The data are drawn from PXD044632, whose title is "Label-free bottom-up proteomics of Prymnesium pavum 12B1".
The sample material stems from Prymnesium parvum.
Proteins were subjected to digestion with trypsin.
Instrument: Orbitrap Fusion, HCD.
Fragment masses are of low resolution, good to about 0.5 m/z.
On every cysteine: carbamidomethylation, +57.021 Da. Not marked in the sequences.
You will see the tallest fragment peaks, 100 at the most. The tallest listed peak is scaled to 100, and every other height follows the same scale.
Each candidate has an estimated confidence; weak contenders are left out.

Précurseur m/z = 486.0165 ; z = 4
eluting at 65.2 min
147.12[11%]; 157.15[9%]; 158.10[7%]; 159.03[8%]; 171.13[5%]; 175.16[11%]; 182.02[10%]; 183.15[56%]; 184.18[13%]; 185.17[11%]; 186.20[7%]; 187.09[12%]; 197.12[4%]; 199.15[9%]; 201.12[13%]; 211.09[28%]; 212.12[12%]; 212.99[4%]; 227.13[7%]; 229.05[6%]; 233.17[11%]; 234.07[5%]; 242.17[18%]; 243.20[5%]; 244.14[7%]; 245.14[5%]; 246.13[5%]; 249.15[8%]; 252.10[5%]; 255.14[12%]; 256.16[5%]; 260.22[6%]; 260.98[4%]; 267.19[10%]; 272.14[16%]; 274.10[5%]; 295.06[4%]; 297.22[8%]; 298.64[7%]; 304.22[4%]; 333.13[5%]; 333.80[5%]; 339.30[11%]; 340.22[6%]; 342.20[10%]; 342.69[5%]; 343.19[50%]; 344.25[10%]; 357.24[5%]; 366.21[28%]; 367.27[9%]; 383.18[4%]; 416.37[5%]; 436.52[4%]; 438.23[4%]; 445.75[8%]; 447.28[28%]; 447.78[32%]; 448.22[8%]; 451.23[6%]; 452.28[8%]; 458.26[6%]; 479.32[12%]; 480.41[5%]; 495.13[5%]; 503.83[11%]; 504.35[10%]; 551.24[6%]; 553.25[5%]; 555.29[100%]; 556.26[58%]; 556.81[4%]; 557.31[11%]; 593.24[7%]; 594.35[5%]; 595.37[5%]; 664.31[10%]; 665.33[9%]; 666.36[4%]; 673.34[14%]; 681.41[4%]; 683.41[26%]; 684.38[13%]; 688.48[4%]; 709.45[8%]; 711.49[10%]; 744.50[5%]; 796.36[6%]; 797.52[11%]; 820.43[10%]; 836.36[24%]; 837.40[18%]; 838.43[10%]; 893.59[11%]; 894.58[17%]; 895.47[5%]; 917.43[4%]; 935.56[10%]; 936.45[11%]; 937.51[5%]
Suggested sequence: VEHINADGVLPLKPDAPR
Estimated probability: 99%
Monoisotopic mass: 1940.0480 Da
Matched intensity: 41%
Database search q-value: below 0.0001
Species: Prymnesium parvum
Marked peaks: y1 175.16, y2 272.14, y3 343.19, y4 458.26, y5 555.29, y6 683.41, y6²⁺ 342.20, y8 893.59, y8²⁺ 447.28, y9²⁺ 503.83, b2 229.05, b3 366.21, b4 479.32, b5 593.24, b5²⁺ 297.22, b6 664.31, b8 836.36, b9 935.56, y1-H2O 157.15, y2-NH3 255.14, b2-H2O 211.09, b9-H2O 917.43, a2 201.12, b3 13C 367.27, b4 13C 480.41, y6 13C 684.38